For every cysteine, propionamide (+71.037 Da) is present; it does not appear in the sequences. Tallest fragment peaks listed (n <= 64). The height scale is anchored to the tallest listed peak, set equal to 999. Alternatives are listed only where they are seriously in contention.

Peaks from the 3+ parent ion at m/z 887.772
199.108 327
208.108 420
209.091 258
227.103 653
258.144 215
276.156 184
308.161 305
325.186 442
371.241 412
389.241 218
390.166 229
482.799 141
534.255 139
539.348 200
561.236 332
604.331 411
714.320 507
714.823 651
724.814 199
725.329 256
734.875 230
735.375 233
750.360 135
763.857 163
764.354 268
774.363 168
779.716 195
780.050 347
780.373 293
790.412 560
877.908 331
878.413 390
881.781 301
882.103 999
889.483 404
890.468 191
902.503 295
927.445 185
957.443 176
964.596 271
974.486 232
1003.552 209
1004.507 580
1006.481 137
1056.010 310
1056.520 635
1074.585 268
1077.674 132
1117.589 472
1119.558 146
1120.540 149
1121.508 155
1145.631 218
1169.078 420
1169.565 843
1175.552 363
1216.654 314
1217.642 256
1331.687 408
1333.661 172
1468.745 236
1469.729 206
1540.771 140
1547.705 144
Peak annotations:
internal PE-CO: 199.108
b2-H2O: 208.108
b2-NH3: 209.091
internal PE: 227.103
y2-H2O: 258.144
y2: 276.156
b3-NH3: 308.161
b3: 325.186
y3: 389.241
internal PEY: 390.166
b5-NH3: 534.255
y5: 604.331
b12-H2O^2: 714.320
b12-NH3^2: 714.823
y12^2: 734.875
y12^2 13C: 735.375
b13-H2O^2: 763.857
b13-NH3^2: 764.354
y19^3: 779.716
y19^3 13C: 780.050
y6: 790.412
b15-H2O^2: 877.908
b15-NH3^2: 878.413
prec-NH3^3: 882.103
y7: 889.483
b16-H2O^2: 927.445
b8-H2O: 957.443
y16^2: 974.486
y8: 1004.507
y17^2: 1056.010
y17^2 13C: 1056.520
y9: 1117.589
y18^2: 1120.540
b10-H2O: 1175.552
y10: 1216.654
y11: 1331.687
y12: 1468.745
Putative IDs:
#1 QPVPEYFNFAHDVLDVWSQLEK (prob. 99%)
Mods: none
Theoretical neutral mass: 2660.2911 Da
Bonds covered: 14 of 21
Protein: medium-chain acyl-CoA ligase (ACSM5, E1BHV3)
Taxon: Bos taurus
Measured neutral mass: 2660.294 Da
Order not fixed by the main ion series: Q1-V3, F7-A10, S18-Q19, E21-K22
Likely interfering peptide: GVLRPGTALVLLEAQAATGFVIDPVR (3+, m/z 888.51): y3 371.241, b10 964.596, y9 1003.552, b11 1077.674, y11 1145.631

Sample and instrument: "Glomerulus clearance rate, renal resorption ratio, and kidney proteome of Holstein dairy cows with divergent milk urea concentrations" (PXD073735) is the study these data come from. The sample is from Bos taurus. Experimental condition: strain: German Holstein; material: kidney cortex and medulla; medium: total mixed ration, 15% crude protein. Proteins were digested with trypsin. Spectra were acquired on Q Exactive HF.